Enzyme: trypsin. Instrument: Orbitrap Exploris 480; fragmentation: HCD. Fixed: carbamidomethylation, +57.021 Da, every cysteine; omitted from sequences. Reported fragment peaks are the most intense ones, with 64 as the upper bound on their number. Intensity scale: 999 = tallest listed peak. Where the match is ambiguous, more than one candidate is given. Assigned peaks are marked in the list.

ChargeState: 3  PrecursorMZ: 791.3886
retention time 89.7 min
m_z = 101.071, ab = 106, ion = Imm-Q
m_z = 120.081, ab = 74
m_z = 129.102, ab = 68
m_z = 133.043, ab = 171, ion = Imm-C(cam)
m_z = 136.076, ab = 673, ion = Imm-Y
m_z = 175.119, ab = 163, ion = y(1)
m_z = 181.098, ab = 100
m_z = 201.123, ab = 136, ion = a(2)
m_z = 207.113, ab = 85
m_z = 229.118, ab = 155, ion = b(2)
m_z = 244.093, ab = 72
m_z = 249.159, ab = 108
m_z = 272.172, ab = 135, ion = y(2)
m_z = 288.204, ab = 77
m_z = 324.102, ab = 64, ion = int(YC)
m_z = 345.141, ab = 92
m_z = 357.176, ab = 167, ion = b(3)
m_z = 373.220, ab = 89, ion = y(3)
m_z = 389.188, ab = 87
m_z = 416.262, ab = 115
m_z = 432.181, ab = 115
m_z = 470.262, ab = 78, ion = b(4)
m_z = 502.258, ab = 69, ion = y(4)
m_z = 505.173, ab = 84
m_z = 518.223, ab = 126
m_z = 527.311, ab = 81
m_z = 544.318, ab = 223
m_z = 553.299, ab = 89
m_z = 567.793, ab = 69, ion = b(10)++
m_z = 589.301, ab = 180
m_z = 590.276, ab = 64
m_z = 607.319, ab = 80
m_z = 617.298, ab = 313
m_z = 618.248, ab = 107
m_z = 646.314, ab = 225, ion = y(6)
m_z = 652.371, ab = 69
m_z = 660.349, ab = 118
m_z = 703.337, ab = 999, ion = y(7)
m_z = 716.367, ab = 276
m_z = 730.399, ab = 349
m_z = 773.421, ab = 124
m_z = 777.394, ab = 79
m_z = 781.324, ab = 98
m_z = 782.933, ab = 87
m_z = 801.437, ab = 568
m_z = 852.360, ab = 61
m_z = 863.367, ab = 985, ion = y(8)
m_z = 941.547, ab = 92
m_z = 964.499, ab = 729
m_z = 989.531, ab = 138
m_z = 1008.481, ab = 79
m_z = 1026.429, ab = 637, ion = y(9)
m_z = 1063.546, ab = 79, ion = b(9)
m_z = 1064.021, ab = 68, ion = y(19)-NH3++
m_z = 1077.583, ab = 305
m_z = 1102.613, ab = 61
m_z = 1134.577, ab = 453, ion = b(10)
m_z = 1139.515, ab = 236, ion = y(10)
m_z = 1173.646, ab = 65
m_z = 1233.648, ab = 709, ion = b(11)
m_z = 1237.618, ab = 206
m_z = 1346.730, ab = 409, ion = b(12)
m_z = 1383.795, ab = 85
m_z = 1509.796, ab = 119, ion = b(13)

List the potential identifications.
VEQLLIDHDAVLYCGGSETPR (very strong, 99%)

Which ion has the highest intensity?
At m/z 703.337: y(7), corresponding to the last 7 residues (GGSETPR), charge 1+.